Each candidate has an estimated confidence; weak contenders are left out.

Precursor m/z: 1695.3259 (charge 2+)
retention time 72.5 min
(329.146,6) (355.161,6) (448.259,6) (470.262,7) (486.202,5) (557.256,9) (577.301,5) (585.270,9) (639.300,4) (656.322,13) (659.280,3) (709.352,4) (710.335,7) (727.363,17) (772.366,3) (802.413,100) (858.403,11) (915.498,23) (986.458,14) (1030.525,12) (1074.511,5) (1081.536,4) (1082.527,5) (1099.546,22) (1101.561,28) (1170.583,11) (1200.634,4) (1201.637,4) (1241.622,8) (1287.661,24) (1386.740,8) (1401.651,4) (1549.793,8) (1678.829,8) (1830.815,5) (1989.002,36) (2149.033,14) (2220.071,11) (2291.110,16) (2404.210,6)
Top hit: DLVNDVAMQIAAC[+57.0215]PNVEYVSVADIPQEMVAK
Estimated confidence: very high
Elemental formula: C146H237N37O49S3
Calculated mass: 3388.6353 Da
Intensity explained: 95%
Bond coverage: 20 of 30
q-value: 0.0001
Source protein: Elongation factor Ts (tsf, P74070)
Organism: Synechocystis sp.
Residues the ladder does not order: D1-D5, P14-V16, P25-Q26, M28-K31
Peak assignments:
(329.146,6) [VND internal] (355.161,6) [PQE internal] (448.259,6) [y4] (470.262,7) [?] (486.202,5) [PQEM internal] (557.256,9) [b5] (577.301,5) [y5] (585.270,9) [PQEMV internal] (639.300,4) [b6-17] (656.322,13) [b6] (659.280,3) [?] (709.352,4) [b7-18] (710.335,7) [b7-17] (727.363,17) [b7] (772.366,3) [?] (802.413,100) [y7] (858.403,11) [b8] (915.498,23) [y8] (986.458,14) [b9] (1030.525,12) [y9] (1074.511,5) [?] (1081.536,4) [b10-18] (1082.527,5) [b10-17] (1099.546,22) [b10] (1101.561,28) [y10] (1170.583,11) [b11] (1200.634,4) [y11] (1201.637,4) [y11+i] (1241.622,8) [b12] (1287.661,24) [y12] (1386.740,8) [y13] (1401.651,4) [b13] (1549.793,8) [y14] (1678.829,8) [y15] (1830.815,5) [?] (1989.002,36) [y18] (2149.033,14) [y19] (2220.071,11) [y20] (2291.110,16) [y21] (2404.210,6) [y22]

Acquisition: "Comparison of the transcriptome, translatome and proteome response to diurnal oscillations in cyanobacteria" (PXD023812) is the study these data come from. The specimen is from Synechocystis sp. PCC 6803 substr. GT-I. Conditions of this sample: strain: PCC 6803 substrain GT-I; material: cells; medium: BG-11; setting: turbidostat photobioreactor, artificial day-night light regime, 7% CO2. The proteins had been digested by trypsin. Data were collected with HCD fragmentation on Q Exactive HF.